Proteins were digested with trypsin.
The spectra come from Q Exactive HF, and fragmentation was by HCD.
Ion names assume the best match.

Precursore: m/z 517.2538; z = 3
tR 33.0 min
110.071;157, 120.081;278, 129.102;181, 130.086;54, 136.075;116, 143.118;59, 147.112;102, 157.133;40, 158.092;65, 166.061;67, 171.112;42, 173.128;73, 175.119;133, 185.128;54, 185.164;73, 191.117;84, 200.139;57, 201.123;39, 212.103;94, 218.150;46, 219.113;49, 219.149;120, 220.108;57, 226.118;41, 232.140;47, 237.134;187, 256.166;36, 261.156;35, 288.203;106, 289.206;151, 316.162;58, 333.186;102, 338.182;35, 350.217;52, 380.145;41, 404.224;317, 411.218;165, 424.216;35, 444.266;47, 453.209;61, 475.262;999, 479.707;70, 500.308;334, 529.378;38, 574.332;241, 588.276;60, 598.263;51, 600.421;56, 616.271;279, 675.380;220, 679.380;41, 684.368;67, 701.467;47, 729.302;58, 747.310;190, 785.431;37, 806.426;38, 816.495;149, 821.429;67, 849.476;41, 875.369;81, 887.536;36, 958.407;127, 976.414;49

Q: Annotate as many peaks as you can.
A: 175.119 = y1 +R; 232.140 = y2 +G; 333.186 = y3 +T; 404.224 = y4 +A; 475.262 = y5 +A; 574.332 = y6 +V; 675.380 = y7 +T; 237.134 = b2 +VH; 338.182 = b3 +T; 453.209 = b4 +D; 616.271 = b5 +Y; 747.310 = b6 +M; 875.369 = b7 +Q; 976.414 = b8 +T; 158.092 = y1-NH3; 316.162 = y3-NH3; 785.431 = y8-H2O; 598.263 = b5-H2O; 729.302 = b6-H2O; 958.407 = b8-H2O; 479.707 = b8-H2O²⁺; 588.276 = a5; 143.118 = int. VA-CO; 171.112 = int. VA; 173.128 = int. TV-CO; 201.123 = int. TV; 380.145 = int. TDY; 110.071 = immonium H; 136.075 = immonium Y

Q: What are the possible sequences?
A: VHTDYMQTVAATGR
Confidence: confident

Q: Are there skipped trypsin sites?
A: Missed sites: 0.

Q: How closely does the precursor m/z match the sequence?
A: Compared with the calculated m/z (517.2524), the error amounts to +2.6 ppm.

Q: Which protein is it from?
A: DNA polymerase I (polA, A0ABY0USH3, Maribacter dokdonensis), residues 670 to 683; number of other genes with the same peptide: 1.

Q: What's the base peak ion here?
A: mz=475.262; ion=y5; description=the last 5 residues (AATGR), charge 1+